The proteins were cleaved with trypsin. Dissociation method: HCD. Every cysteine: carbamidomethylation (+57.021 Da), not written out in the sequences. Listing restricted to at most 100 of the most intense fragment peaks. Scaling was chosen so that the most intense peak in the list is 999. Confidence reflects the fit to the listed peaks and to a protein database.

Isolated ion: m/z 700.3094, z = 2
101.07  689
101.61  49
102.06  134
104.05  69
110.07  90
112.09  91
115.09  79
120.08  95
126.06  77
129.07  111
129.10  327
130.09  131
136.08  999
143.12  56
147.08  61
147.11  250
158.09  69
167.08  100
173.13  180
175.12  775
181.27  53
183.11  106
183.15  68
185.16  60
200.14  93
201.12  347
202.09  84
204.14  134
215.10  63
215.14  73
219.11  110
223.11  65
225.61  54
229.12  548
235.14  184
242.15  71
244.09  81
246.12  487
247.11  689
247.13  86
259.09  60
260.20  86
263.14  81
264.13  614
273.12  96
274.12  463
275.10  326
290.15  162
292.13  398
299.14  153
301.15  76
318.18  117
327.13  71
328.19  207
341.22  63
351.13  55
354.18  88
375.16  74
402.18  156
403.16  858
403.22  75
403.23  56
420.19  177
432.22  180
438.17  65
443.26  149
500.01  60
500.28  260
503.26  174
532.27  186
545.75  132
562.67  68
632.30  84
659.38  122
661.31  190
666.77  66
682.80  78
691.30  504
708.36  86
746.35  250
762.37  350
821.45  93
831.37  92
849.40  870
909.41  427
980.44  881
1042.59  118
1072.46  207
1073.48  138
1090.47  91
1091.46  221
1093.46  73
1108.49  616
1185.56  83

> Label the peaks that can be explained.
y1 +R 175.12; y2 +D 290.15; y3 +I 403.23; y4 +E 532.27; y5 +E 661.31; y6 +T 762.37; y7 +S 849.40; y8 +M 980.44; y9 +Q 1108.49; b2 +QY 292.13; b3 +Q 420.19; y1-NH3 158.09; y2-NH3 273.12; y7-H2O 831.37; y9-H2O 1090.47; y9-NH3 1091.46; y9-H2O(2+) 545.75; b2-H2O 274.12; b2-NH3 275.10; b3-H2O 402.18; b3-NH3 403.16; b9-NH3 1093.46; a1 101.07; a2 264.13; parent-H2O(2+) 691.30; internal ID-CO 201.12; internal ID 229.12; internal EE 259.09; E immonium 102.06; M immonium 104.05; R-NH3 immonium 112.09; Y immonium 136.08

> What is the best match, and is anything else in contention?
QYQMSTEEIDR (confidence 99%)